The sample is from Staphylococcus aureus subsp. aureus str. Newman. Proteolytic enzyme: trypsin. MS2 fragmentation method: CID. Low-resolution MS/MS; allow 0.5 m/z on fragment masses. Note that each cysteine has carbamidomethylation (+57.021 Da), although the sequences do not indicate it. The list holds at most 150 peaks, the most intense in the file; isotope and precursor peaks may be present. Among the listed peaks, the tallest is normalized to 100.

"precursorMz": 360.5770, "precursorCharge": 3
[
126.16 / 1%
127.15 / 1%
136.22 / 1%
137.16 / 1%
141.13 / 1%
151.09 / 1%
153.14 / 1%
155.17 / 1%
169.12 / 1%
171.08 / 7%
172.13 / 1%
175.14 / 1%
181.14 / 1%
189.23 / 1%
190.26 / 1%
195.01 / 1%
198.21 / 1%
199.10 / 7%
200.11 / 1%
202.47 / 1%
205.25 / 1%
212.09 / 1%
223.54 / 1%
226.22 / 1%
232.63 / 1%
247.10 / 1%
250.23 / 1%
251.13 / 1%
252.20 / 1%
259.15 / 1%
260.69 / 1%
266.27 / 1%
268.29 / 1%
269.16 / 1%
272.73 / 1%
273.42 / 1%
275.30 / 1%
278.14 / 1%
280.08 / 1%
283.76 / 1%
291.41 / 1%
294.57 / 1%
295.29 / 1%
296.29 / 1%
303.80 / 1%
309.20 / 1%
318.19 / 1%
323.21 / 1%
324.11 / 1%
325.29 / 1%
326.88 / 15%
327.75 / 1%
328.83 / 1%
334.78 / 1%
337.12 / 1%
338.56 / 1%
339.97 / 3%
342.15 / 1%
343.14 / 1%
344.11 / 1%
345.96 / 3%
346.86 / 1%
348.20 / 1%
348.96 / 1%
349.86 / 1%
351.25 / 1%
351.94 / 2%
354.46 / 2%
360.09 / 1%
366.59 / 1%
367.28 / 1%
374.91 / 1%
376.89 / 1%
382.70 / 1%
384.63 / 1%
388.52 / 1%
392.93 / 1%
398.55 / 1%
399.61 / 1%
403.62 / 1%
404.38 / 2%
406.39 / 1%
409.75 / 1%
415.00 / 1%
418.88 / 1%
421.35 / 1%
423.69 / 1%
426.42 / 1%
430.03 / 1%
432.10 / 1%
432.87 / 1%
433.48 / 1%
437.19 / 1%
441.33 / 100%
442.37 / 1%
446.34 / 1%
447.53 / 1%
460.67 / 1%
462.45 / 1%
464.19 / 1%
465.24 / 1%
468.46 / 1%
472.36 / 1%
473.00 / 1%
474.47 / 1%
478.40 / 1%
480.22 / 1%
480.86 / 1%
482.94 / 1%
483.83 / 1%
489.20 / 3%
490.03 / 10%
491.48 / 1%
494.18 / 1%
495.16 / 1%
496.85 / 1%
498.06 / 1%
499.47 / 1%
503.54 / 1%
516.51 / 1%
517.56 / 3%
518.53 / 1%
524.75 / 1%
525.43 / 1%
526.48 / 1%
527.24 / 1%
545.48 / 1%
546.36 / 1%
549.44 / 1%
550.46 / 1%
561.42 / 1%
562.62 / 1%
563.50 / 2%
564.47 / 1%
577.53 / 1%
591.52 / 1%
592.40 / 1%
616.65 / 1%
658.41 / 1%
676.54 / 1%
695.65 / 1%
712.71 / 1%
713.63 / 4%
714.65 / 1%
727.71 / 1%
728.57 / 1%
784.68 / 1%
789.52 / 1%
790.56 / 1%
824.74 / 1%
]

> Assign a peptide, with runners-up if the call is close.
{"TPPAPVLLK[+8.0142]K[+8.0142]": 0.99}

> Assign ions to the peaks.
y4	517.56
y6	713.63
y8^2	441.33
y9^2	490.03
y9^3	326.88
b2	199.10
a2	171.08
y4 iso1	518.53
y6 iso1	714.65

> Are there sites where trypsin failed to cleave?
Missed cleavages: none.

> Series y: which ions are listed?
y4, y6, y8 and y9.